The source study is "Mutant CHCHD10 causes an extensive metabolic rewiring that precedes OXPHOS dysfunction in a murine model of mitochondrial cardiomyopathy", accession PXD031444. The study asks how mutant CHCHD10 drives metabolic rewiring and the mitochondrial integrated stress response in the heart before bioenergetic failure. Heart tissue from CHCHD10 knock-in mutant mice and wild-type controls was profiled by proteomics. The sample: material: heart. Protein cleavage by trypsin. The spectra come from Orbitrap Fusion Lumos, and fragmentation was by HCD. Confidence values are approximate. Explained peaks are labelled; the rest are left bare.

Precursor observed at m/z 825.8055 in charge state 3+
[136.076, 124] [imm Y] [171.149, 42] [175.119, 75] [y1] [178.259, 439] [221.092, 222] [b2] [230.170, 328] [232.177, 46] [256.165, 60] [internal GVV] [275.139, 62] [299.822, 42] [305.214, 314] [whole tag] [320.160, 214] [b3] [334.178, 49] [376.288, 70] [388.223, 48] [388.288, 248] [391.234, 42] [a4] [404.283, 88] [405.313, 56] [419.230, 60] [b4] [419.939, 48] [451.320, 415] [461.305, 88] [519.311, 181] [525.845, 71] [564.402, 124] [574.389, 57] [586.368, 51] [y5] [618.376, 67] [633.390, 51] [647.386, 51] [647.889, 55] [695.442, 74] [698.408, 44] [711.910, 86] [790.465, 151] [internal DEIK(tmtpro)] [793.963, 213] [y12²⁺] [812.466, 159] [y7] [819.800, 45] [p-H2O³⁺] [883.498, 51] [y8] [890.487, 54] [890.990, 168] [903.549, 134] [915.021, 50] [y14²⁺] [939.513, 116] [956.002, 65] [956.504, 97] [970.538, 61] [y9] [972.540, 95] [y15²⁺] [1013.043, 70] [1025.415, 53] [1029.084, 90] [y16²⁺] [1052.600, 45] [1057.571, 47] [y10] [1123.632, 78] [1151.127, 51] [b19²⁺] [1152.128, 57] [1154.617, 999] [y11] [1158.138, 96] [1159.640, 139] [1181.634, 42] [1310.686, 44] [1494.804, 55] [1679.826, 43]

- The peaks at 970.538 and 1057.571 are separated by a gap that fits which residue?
  Observed difference: 87.033. Matching residue: serine (S). Residue mass: 87.032.

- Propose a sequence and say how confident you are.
  YGVVLDEIK(tmtpro)PSSAPELQAVR (90%)